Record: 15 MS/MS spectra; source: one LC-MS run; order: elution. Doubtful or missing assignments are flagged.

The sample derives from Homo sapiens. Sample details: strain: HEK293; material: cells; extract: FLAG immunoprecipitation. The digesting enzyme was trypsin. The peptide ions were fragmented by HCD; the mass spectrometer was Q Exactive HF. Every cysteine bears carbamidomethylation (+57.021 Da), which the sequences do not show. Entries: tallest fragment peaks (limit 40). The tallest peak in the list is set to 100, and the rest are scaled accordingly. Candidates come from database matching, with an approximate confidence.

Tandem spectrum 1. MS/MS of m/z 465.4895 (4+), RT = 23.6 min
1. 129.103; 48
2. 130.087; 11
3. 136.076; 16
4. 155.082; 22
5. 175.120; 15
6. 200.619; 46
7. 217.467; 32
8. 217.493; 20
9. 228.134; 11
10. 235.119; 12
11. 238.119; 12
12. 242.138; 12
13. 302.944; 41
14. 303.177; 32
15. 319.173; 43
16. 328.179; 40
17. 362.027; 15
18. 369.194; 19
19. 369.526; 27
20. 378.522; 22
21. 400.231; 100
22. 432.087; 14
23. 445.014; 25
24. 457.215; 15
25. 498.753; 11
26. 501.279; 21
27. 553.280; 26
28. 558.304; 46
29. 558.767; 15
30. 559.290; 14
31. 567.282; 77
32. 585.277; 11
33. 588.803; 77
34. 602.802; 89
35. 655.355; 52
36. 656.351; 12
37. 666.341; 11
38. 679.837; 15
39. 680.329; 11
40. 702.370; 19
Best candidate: DRGQAGASRPHAPGTPAGR [firm]
Explained peaks: 155.082 [int PG]; 175.120 [y1]; 200.619 [y4²⁺]; 235.119 [int PH]; 242.138 [y5-H2O²⁺]; 303.177 [y3]; 319.173 [y7-H2O²⁺]; 328.179 [y7²⁺]; 378.522 [b11³⁺]; 400.231 [y4]; 457.215 [b4]; 498.753 [b10²⁺]; 501.279 [y5]; 558.304 [y6]; 558.767 [b11-NH3²⁺]; 567.282 [b11²⁺]; 585.277 [b6]; 602.802 [b12²⁺]; 655.355 [y7]; 666.341 [y14²⁺]; 679.837 [b14²⁺]

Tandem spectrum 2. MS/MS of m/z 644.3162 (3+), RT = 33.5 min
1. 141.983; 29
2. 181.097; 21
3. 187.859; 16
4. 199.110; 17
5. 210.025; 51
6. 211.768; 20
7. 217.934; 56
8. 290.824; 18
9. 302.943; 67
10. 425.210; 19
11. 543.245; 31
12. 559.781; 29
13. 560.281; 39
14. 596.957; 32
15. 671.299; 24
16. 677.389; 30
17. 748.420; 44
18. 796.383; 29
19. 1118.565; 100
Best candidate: AAPTAASDQPDSAATTEKAK [tentative]
Explained peaks: 543.245 [int PTAASD]; 559.781 [y11²⁺]; 560.281 [y11²⁺ 13C]; 596.957 [y18³⁺]; 677.389 [y6]; 748.420 [y7]; 1118.565 [y11]

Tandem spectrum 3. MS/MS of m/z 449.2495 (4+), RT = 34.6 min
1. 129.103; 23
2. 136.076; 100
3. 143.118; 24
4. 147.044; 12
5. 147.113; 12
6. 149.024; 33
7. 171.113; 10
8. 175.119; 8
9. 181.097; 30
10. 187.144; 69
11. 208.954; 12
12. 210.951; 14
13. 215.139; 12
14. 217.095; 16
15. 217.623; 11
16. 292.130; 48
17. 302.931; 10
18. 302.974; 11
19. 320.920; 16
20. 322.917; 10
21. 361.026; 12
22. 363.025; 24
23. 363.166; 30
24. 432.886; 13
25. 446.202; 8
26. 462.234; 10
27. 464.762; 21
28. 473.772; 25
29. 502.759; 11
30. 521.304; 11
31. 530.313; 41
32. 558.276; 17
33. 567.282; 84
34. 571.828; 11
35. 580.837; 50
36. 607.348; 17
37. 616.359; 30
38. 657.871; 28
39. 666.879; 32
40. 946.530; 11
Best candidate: YQAVTATLEEKRKEK [firm]
Explained peaks: 129.103 [y1-H2O]; 136.076 [imm. Y]; 143.118 [int AV-CO]; 147.113 [y1]; 171.113 [int AV]; 187.144 [int TL-CO]; 215.139 [int TL]; 292.130 [b2]; 363.166 [b3]; 462.234 [b4]; 464.762 [y7-H2O²⁺]; 473.772 [y7²⁺]; 521.304 [y8-H2O²⁺]; 530.313 [y8²⁺]; 571.828 [y9-H2O²⁺]; 580.837 [y9²⁺]; 607.348 [y10-H2O²⁺]; 616.359 [y10²⁺]; 657.871 [y11-H2O²⁺]; 666.879 [y11²⁺]; 946.530 [y7]

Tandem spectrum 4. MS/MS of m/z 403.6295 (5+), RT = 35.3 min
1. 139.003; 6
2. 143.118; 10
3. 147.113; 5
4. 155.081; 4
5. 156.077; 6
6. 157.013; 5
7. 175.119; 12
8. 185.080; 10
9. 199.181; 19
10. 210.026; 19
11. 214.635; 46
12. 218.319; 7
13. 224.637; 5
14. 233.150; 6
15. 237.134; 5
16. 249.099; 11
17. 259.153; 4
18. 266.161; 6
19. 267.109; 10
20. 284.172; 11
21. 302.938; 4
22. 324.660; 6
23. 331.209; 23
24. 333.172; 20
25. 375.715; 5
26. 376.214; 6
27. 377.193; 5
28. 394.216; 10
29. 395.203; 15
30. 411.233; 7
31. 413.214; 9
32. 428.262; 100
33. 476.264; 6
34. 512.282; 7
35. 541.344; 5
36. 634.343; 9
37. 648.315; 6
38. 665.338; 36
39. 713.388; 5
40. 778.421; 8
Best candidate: LIKVHLDKAQQNNVEHK [good]
Explained peaks: 147.113 [y1]; 199.181 [a2]; 266.161 [y2-H2O]; 284.172 [y2]; 395.203 [y3-H2O]; 413.214 [y3]; 512.282 [y4]; 634.343 [y16³⁺]
Probable second peptide in the scan: KGHAVGDIPGVR [z=3] - 175.119 [y1]; 331.209 [y3]; 394.216 [b4]; 428.262 [y4]; 541.344 [y5]; 665.338 [b7]; 778.421 [b8]

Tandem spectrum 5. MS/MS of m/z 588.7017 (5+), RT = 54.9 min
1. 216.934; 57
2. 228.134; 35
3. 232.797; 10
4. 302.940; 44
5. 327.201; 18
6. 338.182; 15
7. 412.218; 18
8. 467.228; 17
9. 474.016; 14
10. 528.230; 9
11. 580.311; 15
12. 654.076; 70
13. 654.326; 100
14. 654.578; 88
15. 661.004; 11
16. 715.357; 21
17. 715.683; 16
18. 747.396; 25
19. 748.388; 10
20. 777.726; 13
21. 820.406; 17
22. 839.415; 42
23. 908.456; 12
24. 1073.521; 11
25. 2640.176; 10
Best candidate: NLVPGESVYGEKRVSISEGDDKIEYR [good]
Explained peaks: 228.134 [b2]; 327.201 [b3]; 338.182 [y2]; 412.218 [y6²⁺]; 467.228 [y3]; 580.311 [y4]; 661.004 [y17³⁺]; 715.357 [y18³⁺]; 748.388 [y19³⁺]; 820.406 [y21³⁺]; 839.415 [y22³⁺]

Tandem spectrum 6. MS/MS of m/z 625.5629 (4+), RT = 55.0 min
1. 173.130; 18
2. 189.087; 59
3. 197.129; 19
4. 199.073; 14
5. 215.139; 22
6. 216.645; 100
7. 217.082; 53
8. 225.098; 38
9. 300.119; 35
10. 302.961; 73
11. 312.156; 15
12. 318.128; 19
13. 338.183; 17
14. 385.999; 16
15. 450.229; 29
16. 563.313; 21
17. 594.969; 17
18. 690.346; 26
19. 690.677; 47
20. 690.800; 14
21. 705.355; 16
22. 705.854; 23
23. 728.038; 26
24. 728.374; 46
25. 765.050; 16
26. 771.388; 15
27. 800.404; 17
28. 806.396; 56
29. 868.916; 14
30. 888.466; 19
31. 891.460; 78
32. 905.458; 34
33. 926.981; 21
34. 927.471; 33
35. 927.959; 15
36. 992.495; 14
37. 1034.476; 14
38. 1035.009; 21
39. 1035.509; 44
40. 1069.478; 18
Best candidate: TSELSEAPQKSLGHEVNELTSSR [good]
Explained peaks: 189.087 [b2]; 300.119 [b3-H2O]; 318.128 [b3]; 450.229 [y4]; 563.313 [y5]; 690.346 [y19³⁺]; 690.677 [y19³⁺ 13C]; 705.854 [y13-H2O²⁺]; 728.038 [y20³⁺]; 728.374 [y20³⁺ 13C]; 806.396 [y7]; 891.460 [y16²⁺]; 905.458 [y8]; 926.981 [y17²⁺]; 1035.009 [y19²⁺]; 1035.509 [y19²⁺ 13C]

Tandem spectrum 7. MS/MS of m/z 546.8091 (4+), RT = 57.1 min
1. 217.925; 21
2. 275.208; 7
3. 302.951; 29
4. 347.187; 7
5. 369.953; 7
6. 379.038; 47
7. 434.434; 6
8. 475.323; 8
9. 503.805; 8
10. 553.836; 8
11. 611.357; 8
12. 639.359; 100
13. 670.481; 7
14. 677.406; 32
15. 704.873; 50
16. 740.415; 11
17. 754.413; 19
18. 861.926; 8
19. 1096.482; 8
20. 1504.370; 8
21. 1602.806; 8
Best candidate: GRLNRLPAAGVGDMVMATVKK [good]
Explained peaks: 275.208 [y2]; 475.323 [y4]; 503.805 [b10²⁺]; 639.359 [b13²⁺]; 677.406 [y6]; 704.873 [b14²⁺]; 754.413 [b15²⁺]

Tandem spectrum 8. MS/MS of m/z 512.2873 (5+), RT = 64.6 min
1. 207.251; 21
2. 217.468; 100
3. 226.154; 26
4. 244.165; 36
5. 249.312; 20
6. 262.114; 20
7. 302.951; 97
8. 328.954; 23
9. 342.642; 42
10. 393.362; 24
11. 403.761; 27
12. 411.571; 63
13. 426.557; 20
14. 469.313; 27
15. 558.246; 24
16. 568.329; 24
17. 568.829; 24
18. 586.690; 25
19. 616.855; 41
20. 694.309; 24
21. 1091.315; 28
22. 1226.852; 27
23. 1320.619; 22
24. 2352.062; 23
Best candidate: MPSLEISAPKVTAPDVDLHLKAPK [tentative]
Explained peaks: 226.154 [y2-H2O]; 244.165 [y2]; 403.761 [y7²⁺]; 411.571 [y11³⁺]; 568.329 [y10²⁺]; 568.829 [y10²⁺ 13C]; 616.855 [y11²⁺]

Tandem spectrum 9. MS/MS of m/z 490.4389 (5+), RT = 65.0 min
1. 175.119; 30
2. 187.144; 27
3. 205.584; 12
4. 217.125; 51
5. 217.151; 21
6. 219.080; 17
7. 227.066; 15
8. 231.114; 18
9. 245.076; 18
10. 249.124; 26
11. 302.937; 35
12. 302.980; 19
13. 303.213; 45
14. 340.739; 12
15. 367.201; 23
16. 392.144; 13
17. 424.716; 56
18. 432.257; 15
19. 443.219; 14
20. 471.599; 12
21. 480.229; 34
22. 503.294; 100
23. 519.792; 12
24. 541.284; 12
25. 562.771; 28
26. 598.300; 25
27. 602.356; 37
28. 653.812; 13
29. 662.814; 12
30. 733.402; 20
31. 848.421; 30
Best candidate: KWGFTKFNADEFEDMVAEKR [good]
Explained peaks: 175.119 [y1]; 227.066 [int DE-H2O]; 231.114 [int MV]; 245.076 [int DE]; 249.124 [int FT]; 303.213 [y2]; 367.201 [y6²⁺]; 392.144 [int DEF]; 424.716 [y7²⁺]; 432.257 [y3]; 480.229 [y8-H2O²⁺]; 503.294 [y4]; 562.771 [y9²⁺]; 598.300 [b10²⁺]; 602.356 [y5]; 653.812 [b11-H2O²⁺]; 662.814 [b11²⁺]; 733.402 [y6]; 848.421 [y7]

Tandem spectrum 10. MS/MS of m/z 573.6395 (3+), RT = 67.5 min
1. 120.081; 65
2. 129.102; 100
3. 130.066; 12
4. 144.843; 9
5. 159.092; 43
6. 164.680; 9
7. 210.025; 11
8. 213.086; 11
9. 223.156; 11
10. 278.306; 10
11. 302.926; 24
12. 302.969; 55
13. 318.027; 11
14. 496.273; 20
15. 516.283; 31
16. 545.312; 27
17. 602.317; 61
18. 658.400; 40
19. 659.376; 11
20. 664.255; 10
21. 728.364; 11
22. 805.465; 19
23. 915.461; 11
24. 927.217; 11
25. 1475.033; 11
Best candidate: [Gln->pyro-Glu]-QYKIPDWFLNRQK [good]
Explained peaks: 120.081 [imm. F]; 129.102 [y1-H2O]; 159.092 [imm. W]; 213.086 [int PD]; 496.273 [y7²⁺]; 516.283 [b4]; 545.312 [y4]; 602.317 [y9²⁺]; 658.400 [y5]; 728.364 [b6]; 805.465 [y6]

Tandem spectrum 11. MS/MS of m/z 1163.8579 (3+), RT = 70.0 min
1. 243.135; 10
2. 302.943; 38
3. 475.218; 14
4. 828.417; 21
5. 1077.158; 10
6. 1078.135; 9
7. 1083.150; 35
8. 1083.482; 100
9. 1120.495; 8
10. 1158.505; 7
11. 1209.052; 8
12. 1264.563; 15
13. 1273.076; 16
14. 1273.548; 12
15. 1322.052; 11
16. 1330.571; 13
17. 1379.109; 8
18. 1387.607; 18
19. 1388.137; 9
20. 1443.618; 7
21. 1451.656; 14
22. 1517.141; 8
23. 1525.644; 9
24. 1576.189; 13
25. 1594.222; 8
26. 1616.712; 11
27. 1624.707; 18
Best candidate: LEPTFEIDEEEEEEDENELFPREYFRR [tentative]
Explained peaks: 243.135 [b2]; 475.218 [int EPTF]; 828.417 [y12²⁺]; 1083.150 [y25³⁺]; 1083.482 [y25³⁺ 13C]; 1264.563 [y19-NH3²⁺]; 1273.076 [y19²⁺]; 1322.052 [y20-NH3²⁺]; 1330.571 [y20²⁺]; 1443.618 [b12-H2O]; 1451.656 [y22²⁺]

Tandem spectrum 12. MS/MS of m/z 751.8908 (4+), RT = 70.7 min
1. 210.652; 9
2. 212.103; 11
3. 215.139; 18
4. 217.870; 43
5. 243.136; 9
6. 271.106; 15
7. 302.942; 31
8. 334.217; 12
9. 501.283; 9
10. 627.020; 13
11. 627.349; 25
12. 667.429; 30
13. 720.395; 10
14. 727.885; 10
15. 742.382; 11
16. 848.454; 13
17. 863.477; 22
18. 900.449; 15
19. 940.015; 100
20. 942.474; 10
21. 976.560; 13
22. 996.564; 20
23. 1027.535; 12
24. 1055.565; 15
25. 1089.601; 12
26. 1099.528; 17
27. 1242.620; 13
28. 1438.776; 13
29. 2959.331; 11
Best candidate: NSSYFVEWIPNNVKTAVCDIPPRGLK [tentative]
Explained peaks: 212.103 [int PN]; 271.106 [b3-H2O]; 334.217 [y6²⁺]; 627.020 [y17³⁺]; 627.349 [y17³⁺ 13C]; 667.429 [y6]; 940.015 [y17²⁺]; 996.564 [y18²⁺]; 1055.565 [y9]; 1089.601 [y19²⁺]

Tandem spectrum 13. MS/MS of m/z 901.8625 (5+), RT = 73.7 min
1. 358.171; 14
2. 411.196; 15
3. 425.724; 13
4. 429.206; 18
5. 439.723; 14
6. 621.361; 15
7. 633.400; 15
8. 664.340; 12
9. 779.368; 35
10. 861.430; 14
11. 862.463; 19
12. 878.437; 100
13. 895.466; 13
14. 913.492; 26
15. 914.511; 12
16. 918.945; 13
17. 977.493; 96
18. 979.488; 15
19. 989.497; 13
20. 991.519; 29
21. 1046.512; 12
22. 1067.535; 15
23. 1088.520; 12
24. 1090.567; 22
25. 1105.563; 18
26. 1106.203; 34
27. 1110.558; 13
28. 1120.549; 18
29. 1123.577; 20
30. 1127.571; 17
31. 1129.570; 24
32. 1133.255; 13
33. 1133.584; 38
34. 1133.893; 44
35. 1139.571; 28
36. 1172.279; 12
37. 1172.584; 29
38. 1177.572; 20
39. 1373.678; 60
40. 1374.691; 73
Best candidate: LGEHNIDVLEGNEQFINAAK[Methyl]IITHPNFNGNTLDNDIM[Oxidation]LIK [good]
Explained peaks: 439.723 [b8²⁺]; 633.400 [y5]; 664.340 [b6]; 779.368 [b7]; 862.463 [y7]; 878.437 [b8]; 913.492 [y8-CH4SO]; 977.493 [y8]; 991.519 [b9]; 1067.535 [b29³⁺]; 1090.567 [y9]; 1105.563 [b30³⁺]; 1120.549 [b10]; 1172.279 [y31³⁺]; 1177.572 [b11]

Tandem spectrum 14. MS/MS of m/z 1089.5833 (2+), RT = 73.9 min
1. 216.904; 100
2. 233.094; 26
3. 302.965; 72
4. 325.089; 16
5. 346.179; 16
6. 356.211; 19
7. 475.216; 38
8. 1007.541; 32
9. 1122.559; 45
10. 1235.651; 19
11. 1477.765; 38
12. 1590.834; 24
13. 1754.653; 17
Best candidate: TMLELLNQLDGFEATKNIK [good]
Explained peaks: 233.094 [b2]; 346.179 [b3]; 475.216 [b4]; 1007.541 [y9]; 1122.559 [y10]; 1235.651 [y11]; 1477.765 [y13]; 1590.834 [y14]

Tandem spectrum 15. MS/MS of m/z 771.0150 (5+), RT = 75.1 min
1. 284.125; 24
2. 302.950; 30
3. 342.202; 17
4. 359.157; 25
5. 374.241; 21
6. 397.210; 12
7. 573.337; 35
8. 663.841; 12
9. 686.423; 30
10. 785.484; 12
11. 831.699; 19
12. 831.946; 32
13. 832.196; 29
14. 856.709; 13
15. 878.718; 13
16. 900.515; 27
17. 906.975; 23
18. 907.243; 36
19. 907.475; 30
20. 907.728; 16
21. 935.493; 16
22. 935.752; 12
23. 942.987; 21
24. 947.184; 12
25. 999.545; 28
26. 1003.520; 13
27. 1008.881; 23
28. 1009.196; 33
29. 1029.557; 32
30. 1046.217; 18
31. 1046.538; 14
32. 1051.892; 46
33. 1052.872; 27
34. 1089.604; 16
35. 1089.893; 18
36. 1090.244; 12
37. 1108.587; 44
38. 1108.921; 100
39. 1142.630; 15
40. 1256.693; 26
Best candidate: ILDSVGIEADDDRLNKVISELNGKNIEDVIAQGIGK [good]
Explained peaks: 342.202 [b3]; 359.157 [int DSVG]; 374.241 [y4]; 573.337 [y6]; 686.423 [y7]; 785.484 [y8]; 900.515 [y9]; 942.987 [y18²⁺]; 999.545 [y19²⁺]; 1008.881 [y28³⁺]; 1029.557 [y10]; 1051.892 [y29³⁺]; 1108.587 [y31³⁺]; 1108.921 [y31³⁺ 13C]; 1142.630 [y11]; 1256.693 [y12]